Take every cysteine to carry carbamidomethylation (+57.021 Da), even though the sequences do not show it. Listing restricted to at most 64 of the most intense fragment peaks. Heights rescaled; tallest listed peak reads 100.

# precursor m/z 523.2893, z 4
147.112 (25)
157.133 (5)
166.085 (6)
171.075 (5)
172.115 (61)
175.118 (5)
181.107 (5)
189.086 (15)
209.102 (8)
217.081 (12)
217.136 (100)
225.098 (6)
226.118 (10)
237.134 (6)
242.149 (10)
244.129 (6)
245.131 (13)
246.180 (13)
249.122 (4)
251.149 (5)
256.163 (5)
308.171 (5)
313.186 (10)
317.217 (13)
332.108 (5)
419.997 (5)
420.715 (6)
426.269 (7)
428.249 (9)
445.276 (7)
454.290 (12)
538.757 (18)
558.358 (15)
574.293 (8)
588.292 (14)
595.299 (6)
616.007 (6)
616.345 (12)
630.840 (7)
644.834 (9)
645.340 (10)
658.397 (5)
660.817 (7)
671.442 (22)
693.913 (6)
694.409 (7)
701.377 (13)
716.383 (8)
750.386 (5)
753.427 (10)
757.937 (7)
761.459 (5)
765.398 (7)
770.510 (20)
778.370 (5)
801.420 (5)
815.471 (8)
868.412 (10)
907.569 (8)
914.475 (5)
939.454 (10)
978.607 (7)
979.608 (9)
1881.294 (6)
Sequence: MLSEDKASHLAHVILQAVK
Chance of being right: 99%
PTMs: none
Monoisotopic mass: 2089.1354 Da
Precursor mass error: -3.5 ppm
Share of listed intensity explained: 61%
Protein's organism: Nitrospira moscoviensis
Measured neutral mass: 2089.128 Da
Order taken from the database: M1-L2, S3-E4, D5-K6, S8-L10
Explained peaks:
  147.112 y1
  181.107 int(AH-CO)
  189.086 int(SE-CO)
  209.102 int(AH)
  217.081 int(SE)
  217.136 a2
  225.098 int(SH)
  237.134 int(HV)
  242.149 int(LQ)
  244.129 int(DK)
  245.131 b2
  246.180 y2
  251.149 int(HL)
  308.171 int(AHV)
  313.186 int(LQA)
  317.217 y3
  332.108 int(SED)
  426.269 int(ILQA)
  428.249 y4-NH3
  445.276 y4
  454.290 y8++
  558.358 y5
  616.007 y17+++
  616.345 y17+++ isotope
  658.397 y12++
  660.817 b12++
  671.442 y6
  693.913 y13++
  694.409 y13++ isotope
  770.510 y7
  815.471 y15++
  907.569 y8
  914.475 b17-NH3++
  978.607 y9
  979.608 y9 isotope

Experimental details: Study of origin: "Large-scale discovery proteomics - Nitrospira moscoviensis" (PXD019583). Source species: Nitrospira moscoviensis. Recorded for this sample: run type: fraction series; strain: M-1; genome: NZ_CP011801.1; material: cells; medium: NOB mineral salts medium with nitrite; setting: membrane bioreactor, steady state; extract: soluble protein fraction, high pH reversed-phase fractionated; fraction: high pH fraction 8. Digestion of the proteins employed trypsin. Data were collected on Q Exactive.